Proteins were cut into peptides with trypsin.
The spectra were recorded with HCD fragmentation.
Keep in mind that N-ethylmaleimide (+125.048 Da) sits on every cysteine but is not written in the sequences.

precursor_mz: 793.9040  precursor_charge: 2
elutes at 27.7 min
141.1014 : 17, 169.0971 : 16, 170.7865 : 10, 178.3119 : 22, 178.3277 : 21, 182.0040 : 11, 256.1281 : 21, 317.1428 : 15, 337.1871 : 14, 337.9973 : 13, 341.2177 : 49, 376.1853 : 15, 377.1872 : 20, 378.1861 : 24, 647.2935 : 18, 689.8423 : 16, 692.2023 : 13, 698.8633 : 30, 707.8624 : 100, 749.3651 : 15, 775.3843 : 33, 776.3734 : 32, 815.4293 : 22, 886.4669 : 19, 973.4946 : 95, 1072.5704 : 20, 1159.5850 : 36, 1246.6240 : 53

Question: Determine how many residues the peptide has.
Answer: 17 amino acid residues.

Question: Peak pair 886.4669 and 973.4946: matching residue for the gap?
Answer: Delta = 87.0277; match: serine (S) (residue mass 87.0320).

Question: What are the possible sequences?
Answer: ATPASSVSATTSNAPPK 0.99

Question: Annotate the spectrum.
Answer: y3+ +PPK at 341.2177 | y8+ at 815.4293 | y9+ +A at 886.4669 | y10+ +S at 973.4946 | y11+ +V at 1072.5704 | y12+ +S at 1159.5850 | y13+ +S at 1246.6240 | y15++ +PA at 707.8624 | y15-H2O++ at 698.8633 | int(PA-CO) at 141.1014 | int(PA) at 169.0971 | int(PAS) at 256.1281

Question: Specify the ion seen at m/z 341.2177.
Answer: At m/z 341.2177 the ion is y3+, which denotes the last 3 residues (PPK), charge 1+.

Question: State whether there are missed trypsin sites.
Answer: No, none.

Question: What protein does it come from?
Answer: NADH:ubiquinone reductase (non-electrogenic) (RHTO0S_03e08020g, A0A061AL67, Rhodotorula toruloides), residues 66 to 82; it is shared, with other genes numbering 1.

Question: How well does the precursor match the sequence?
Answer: Error in ppm: -0.8 (calculated m/z 793.9047).